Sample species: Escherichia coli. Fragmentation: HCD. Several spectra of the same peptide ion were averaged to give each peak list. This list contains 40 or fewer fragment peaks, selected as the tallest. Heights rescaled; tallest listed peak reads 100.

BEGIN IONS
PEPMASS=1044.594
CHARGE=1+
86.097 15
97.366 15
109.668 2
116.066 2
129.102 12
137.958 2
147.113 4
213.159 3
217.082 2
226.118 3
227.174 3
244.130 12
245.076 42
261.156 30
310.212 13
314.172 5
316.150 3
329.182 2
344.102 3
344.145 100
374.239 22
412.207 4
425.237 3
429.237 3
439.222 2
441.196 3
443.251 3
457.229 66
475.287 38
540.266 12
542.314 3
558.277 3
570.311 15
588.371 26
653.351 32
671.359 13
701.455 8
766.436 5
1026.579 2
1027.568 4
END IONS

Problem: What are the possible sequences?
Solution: DEVILTLNK
ID confidence: 99%

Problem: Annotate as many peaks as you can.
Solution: 344.145 = b3 | 457.229 = b4 | 245.076 = b2 | 475.287 = y4 | 653.351 = b6-H2O | 261.156 = y2 | 588.371 = y5 | 374.239 = y3 | 570.311 = b5 | 86.097 = L/I immonium | 671.359 = b6 | 129.102 = y1-H2O | 701.455 = y6 | 766.436 = b7-H2O | 1027.568 = precursor-NH3 | 147.113 = y1 | 429.237 = a4 | 213.159 = int(VI) | 227.174 = int(IL) | 316.150 = a3 | 542.314 = a5 | 439.222 = b4-H2O | 217.082 = a2 | 1026.579 = precursor-H2O | 329.182 = int(TLN)

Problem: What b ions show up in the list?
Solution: b2, b3, b4, b5 and b6.

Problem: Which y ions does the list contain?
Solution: y1, y2, y3, y4, y5 and y6.

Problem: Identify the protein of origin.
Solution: DNA-directed RNA polymerase subunit alpha (rpoA, P0A7Z4), residues 96 to 104.